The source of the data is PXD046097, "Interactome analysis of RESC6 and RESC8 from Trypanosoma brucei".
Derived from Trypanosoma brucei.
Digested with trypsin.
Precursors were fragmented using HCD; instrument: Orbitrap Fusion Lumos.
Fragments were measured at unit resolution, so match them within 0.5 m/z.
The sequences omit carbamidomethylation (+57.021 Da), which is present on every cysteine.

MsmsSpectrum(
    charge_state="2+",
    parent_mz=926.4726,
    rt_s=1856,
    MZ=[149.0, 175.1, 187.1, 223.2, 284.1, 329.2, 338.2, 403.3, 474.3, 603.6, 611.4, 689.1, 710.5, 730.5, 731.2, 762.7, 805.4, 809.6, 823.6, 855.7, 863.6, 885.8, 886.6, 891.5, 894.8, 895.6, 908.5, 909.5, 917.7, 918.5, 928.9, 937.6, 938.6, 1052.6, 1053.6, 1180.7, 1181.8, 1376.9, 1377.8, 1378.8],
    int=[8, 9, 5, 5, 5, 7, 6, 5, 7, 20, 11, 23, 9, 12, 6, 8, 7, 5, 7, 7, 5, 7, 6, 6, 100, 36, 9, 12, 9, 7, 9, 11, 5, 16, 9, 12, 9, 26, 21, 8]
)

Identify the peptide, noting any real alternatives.
1. AAGEM(ox)PVKDQVVHAVER, 99%

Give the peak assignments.
y(1) at 175.1, y(3) at 403.3, y(4) at 474.3, y(5) at 611.4, y(6) at 710.5, y(7) at 809.6, y(8) at 937.6, y(9) at 1052.6, y(10) at 1180.7, y(12) at 1376.9, y(12)^2+ at 689.1, y(13)^2+ at 762.7, y(15)^2+ at 855.7, b(4) at 329.2, parent-18^2+ at 917.7, y(8) 13C at 938.6, y(9) 13C at 1053.6, y(10) 13C at 1181.8, y(12) 13C at 1377.8

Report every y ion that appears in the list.
y1, y3, y4, y5, y6, y7, y8, y9, y10, y12, y13 and y15.

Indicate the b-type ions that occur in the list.
b4.